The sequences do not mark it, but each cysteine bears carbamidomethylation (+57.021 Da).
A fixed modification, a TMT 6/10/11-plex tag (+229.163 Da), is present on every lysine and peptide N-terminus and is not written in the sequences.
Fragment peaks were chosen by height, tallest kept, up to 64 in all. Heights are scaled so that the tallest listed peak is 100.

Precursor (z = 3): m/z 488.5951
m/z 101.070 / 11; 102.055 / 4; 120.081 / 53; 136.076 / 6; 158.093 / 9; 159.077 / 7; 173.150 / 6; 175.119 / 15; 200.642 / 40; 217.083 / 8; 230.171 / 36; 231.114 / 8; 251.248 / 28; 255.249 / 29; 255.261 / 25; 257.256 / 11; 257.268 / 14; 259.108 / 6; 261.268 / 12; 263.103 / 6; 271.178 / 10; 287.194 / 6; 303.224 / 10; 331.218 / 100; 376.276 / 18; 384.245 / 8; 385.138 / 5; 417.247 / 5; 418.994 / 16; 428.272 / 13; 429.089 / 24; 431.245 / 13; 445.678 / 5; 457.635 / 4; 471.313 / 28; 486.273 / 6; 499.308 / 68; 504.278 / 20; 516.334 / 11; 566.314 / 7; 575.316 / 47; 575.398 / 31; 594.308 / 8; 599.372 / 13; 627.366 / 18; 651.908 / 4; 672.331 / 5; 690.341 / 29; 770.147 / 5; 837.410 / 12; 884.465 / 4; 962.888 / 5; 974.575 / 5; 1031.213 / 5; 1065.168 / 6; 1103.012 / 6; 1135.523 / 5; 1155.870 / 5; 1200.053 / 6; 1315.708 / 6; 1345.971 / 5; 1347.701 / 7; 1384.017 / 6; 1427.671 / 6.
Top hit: TPAQFDASELR (99%)
Mods: only the fixed ones
Molecular formula: C61[13C]4H103N16[15N]O21
Error: +1.1 ppm
Intensity explained: 56%
From protein: Annexin (A0A3Q2DJ31)
Location: 269-279
Taxon: Cyprinodon variegatus
Neutral mass: 1462.763 Da
Residues the ladder does not order: E9-L10
Assigned peaks:
y1	175.119
y3	417.247
y4	504.278
y5	575.316
y6	690.341
y7	837.410
b1	331.218
b2	428.272
b3	499.308
b4	627.366
y1-NH3	158.093
y2-NH3	271.178
y4-H2O	486.273
y6-H2O	672.331
a1	303.224
a3	471.313
a4	599.372
int(AS)	159.077
int(SE)	217.083
int(FD)	263.103
imm(Q)	101.070
imm(E)	102.055
imm(F)	120.081
intact tag	230.171

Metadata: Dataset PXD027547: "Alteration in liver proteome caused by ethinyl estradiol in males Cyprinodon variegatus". Organism: Cyprinodon variegatus. The sample: run type: fraction series; material: liver; sex: male; TMT mix: 5 ethinyl estradiol 100 ng/L pools and 5 solvent control (DMSO) pools; time: 7 days exposure. Cleavage enzyme: trypsin. Data were collected on LTQ Orbitrap Elite.